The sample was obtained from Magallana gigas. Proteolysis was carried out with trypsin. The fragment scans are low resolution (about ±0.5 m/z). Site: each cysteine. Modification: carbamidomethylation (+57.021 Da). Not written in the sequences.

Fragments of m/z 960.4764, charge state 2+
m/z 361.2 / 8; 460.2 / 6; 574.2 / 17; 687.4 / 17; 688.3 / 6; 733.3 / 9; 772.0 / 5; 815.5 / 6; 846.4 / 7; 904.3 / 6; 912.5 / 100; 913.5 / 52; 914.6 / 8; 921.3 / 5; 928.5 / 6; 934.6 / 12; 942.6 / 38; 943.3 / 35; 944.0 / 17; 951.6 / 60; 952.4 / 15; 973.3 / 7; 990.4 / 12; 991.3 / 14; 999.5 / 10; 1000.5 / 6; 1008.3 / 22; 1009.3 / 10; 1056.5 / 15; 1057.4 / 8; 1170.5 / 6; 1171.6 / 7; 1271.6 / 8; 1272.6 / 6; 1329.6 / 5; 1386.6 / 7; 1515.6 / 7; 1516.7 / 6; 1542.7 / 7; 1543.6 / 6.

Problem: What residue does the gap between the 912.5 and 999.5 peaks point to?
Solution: A gap of 87.0 fits serine (S), residue mass 87.0.

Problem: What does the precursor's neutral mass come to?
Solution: The value is 1918.938 Da, the product of (m/z − 1.00728) and 2.

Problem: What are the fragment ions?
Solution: 361.2: y3+; 460.2: y4+; 574.2: y5+; 687.4: y6+; 815.5: y8+; 912.5: y9+; 999.5: y10+; 1056.5: y11+; 1170.5: y12+; 1271.6: y13+; 1386.6: y14+; 1515.6: y15+; 921.3: b8+; 1008.3: b9+; 733.3: b6-NH3+; 846.4: b7-H2O+; 904.3: b8-NH3+; 990.4: b9-H2O+; 991.3: b9-NH3+; 1329.6: b13-NH3+; 1542.7: b15-NH3+; 951.6: prec-H2O++; 688.3: y6+ isotope; 913.5: y9+ isotope; 1000.5: y10+ isotope; 1009.3: b9+ isotope; 1057.4: y11+ isotope; 1272.6: y13+ isotope; 1516.7: y15+ isotope; 1543.6: b15-NH3+ isotope

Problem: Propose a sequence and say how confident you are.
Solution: QYIEDTNGSPGALNVSVR [99%]